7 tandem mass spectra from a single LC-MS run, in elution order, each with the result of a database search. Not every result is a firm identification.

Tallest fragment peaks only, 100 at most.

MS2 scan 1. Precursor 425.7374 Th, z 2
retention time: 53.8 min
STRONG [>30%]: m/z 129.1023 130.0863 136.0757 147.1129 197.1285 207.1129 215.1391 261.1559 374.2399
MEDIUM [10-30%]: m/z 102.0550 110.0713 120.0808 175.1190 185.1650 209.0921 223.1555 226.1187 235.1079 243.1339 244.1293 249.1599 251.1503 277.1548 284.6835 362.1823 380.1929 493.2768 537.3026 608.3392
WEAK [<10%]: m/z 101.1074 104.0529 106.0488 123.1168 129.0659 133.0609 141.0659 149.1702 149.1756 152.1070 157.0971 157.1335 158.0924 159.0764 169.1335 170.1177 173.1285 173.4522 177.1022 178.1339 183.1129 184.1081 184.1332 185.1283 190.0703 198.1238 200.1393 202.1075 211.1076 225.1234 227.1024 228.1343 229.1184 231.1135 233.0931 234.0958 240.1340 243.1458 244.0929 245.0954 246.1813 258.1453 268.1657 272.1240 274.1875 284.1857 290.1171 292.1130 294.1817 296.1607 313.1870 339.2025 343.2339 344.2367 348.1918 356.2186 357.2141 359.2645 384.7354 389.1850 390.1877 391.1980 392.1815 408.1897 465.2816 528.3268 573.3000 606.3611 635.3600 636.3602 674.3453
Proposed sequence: ELAYLNK
Probability correct: 85%
Mods: none
Explained intensity: 48%
Assignments: y1 +K (147.1129) | y2 +N (261.1559) | y3 +L (374.2399) | y4 +Y (537.3026) | y5 +A (608.3392) | b2 +EL (243.1339) | y1-H2O (129.1023) | y1-NH3 (130.0863) | y2-H2O (243.1458) | y2-NH3 (244.1293) | y3-NH3 (357.2141) | b2-H2O (225.1234) | b3-H2O (296.1607) | a1 (102.0550) | a2 (215.1391) | int(LAY) (348.1918) | int(YLN) (391.1980) | immonium K (101.1074) | immonium Y (136.0757)
Probable co-eluting peptide: HIEIIVK [z=2] - y2 (246.1813) | b2 (251.1503) | y3 (359.2645) | b3 (380.1929) | b4 (493.2768) | b5 (606.3611)

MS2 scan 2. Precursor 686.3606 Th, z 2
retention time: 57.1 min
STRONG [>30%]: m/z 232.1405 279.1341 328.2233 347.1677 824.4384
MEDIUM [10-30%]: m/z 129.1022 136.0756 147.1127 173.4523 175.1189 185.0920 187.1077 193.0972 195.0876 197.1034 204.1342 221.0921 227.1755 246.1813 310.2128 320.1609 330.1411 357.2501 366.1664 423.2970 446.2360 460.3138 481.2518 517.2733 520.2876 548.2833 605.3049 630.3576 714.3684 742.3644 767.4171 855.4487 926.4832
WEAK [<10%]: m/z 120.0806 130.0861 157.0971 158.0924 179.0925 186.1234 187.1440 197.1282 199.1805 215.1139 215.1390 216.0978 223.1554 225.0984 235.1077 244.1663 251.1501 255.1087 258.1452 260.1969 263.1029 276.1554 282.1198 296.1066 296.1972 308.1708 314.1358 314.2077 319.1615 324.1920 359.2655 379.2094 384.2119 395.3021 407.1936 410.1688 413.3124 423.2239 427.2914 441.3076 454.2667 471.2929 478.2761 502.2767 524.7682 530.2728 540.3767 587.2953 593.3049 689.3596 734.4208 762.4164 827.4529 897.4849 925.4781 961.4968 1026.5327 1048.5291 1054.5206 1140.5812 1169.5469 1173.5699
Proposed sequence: not identified

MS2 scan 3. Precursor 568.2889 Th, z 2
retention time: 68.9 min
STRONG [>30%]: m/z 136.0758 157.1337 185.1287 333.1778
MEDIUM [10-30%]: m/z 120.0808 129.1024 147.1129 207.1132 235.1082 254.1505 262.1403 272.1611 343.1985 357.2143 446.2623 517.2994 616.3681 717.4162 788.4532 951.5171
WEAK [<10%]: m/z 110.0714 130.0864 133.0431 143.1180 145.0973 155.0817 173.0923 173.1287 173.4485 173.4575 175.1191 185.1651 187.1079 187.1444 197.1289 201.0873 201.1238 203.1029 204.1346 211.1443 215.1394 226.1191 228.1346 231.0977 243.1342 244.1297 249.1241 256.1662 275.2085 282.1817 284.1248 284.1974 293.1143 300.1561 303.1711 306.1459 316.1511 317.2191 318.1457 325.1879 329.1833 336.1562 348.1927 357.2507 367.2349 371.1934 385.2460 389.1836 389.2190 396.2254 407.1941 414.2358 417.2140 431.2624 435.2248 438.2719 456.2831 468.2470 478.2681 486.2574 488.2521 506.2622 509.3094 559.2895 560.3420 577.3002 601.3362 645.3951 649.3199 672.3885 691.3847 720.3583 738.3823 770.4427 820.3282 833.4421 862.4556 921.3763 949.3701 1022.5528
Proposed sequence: KGLEDM(+15.99)LEGK
Probability correct: 40%
Assignments: y1 +K (147.1129) | y2 +G (204.1346) | y3 +E (333.1778) | y4 +L (446.2623) | y1-H2O (129.1024) | y1-NH3 (130.0864) | y2-NH3 (187.1079) | y3-NH3 (316.1511) | y7-NH3 (820.3282) | b3-NH3 (282.1817) | precursor-H2O 2+ (559.2895)

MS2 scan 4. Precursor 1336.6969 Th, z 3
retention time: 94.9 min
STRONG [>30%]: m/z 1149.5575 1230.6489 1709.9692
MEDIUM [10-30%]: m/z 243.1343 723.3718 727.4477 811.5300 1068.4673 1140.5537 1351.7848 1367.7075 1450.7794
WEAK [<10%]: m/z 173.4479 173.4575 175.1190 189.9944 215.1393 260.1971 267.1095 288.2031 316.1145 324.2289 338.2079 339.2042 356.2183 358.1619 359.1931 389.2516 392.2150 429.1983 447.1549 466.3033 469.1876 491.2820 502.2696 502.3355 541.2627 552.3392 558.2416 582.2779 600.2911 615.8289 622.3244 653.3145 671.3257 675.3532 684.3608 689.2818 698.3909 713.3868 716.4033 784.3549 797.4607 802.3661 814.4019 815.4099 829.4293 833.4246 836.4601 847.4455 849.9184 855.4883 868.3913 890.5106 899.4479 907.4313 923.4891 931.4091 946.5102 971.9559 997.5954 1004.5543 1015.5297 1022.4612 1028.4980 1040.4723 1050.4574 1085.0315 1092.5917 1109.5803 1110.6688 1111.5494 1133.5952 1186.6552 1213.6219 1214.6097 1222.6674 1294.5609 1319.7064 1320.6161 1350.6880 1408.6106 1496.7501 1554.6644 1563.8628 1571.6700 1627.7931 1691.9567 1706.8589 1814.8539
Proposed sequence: unassigned

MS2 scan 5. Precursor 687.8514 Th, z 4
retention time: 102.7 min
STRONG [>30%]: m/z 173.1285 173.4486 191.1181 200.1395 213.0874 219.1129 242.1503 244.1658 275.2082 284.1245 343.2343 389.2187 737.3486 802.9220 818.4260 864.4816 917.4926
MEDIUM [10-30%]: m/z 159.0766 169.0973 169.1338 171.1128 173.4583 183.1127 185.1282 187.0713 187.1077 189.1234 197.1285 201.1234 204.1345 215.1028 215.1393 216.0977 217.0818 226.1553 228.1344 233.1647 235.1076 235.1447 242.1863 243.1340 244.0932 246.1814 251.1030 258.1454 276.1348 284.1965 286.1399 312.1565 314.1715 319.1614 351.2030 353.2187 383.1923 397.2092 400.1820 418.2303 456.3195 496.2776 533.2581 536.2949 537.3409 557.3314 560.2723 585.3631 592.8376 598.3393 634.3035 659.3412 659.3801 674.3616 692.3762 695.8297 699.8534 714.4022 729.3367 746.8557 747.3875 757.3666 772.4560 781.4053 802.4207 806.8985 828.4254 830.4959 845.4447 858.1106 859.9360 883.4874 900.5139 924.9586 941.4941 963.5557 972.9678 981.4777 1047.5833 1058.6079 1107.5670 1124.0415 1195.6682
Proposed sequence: none found

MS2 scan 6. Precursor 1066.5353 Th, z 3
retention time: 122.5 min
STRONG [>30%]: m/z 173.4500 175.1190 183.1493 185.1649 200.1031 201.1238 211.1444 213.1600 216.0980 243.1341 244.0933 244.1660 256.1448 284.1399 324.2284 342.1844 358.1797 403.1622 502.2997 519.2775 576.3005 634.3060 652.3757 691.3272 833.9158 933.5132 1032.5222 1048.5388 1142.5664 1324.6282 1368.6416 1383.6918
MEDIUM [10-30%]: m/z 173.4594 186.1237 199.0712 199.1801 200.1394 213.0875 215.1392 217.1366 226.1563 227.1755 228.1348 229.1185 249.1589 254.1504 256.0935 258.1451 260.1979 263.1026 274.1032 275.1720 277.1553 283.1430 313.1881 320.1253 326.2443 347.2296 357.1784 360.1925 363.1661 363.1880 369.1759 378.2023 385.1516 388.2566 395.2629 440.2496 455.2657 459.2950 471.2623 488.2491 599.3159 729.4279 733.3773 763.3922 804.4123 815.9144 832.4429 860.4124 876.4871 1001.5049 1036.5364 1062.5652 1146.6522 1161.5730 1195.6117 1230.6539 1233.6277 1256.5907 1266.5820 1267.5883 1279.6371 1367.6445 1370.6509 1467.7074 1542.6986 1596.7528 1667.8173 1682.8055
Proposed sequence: unassigned

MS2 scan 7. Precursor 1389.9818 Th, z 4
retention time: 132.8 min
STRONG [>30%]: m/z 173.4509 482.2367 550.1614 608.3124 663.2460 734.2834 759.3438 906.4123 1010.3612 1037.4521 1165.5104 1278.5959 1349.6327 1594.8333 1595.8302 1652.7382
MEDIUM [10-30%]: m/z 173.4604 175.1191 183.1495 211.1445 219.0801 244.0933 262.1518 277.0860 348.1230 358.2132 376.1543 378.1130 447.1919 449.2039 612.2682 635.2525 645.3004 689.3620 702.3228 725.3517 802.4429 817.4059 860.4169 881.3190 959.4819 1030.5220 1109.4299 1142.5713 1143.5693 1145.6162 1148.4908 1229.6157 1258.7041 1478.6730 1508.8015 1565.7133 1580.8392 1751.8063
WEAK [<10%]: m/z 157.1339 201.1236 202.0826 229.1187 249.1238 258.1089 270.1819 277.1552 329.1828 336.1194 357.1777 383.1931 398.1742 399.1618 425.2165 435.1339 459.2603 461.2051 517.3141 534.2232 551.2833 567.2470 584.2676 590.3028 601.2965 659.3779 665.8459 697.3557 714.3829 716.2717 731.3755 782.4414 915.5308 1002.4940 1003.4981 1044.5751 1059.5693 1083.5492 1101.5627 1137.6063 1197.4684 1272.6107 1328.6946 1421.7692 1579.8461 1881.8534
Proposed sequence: no confident match

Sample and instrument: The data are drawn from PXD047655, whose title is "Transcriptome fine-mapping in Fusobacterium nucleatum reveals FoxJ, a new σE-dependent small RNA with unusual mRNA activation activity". In terms of species, the sample is from Fusobacterium nucleatum subsp. nucleatum ATCC 23726. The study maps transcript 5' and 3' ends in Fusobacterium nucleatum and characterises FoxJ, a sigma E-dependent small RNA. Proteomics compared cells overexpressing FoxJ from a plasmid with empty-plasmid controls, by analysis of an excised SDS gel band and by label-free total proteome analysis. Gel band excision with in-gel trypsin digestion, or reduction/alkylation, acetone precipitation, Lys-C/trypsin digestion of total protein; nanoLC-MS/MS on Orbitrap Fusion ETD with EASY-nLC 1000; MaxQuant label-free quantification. Conditions of this sample: strain: ATCC 23726; material: cells; genome: NZ_CP028109.1. The proteins had been digested by trypsin. Mass spectrometer: Orbitrap Fusion. Fragmentation method: HCD.